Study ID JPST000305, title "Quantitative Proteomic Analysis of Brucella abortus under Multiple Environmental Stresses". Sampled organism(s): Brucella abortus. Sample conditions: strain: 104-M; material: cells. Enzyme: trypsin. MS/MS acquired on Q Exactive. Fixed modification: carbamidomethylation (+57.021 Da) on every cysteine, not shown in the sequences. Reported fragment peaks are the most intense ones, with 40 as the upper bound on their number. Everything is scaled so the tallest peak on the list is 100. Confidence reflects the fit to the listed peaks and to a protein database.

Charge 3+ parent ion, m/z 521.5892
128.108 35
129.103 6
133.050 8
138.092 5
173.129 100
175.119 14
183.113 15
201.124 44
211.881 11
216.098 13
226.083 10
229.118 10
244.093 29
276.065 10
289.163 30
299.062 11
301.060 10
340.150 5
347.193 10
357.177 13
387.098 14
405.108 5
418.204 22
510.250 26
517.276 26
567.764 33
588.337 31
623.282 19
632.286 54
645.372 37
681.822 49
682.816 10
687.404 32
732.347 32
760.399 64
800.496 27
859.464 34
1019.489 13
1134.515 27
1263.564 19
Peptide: VTVEDCVDKVENR - 0.99
Modified residues: only the fixed ones
Calculated monoisotopic mass: 1561.7406 Da
Precursor error: +3.3 ppm
Matched intensity: 73%
Bonds covered: 12 of 12
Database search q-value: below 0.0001
Taxon: Brucella abortus
Order taken from the database: none
Fragment ions:
175.119 y1 +R
289.163 y2 +N
418.204 y3 +E
517.276 y4 +V
645.372 y5 +K
760.399 y6 +D
859.464 y7 +V
1019.489 y8 +C
510.250 y8++
1134.515 y9 +D
567.764 y9++
1263.564 y10 +E
632.286 y10++
681.822 y11++ +V
732.347 y12++ +T
201.124 b2 +VT
623.282 y10-H2O++
183.113 b2-H2O
173.129 a2
229.118 int(VE)
276.065 int(DC)
387.098 int(EDC-H2O)
405.108 int(EDC)
Probable second peptide in the scan: NELVAAVAEK (2+, m/z 522.29): b2 244.093, y3 347.193, b3 357.177, y6 588.337, y7 687.404